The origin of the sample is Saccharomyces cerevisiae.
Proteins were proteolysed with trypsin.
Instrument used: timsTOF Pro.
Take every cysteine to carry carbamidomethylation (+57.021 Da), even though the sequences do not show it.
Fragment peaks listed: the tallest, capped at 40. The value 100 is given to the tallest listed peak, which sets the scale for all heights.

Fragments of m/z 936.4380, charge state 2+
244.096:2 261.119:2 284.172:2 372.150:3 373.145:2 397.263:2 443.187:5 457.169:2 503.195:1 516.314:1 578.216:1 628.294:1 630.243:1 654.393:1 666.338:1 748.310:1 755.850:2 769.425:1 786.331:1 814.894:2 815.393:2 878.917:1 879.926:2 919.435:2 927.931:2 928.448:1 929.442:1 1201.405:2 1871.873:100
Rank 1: DQQAGESNTATDTGVIHK
Assignment confidence: 90%
Modified residues: none
Calculated monoisotopic mass: 1870.8657 Da
Error: -2.3 ppm
Bond coverage: 8 of 17
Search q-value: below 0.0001
Explained peaks: precursor = 1871.873 | b4 = 443.187 | b3 = 372.150 | b2 = 244.096 | y2 = 284.172 | precursor-NH3++ = 927.931 | y16++ isotope = 815.393 | y3 = 397.263 | y16++ = 814.894 | y17++ = 878.917 | y6 = 654.393 | y7 = 769.425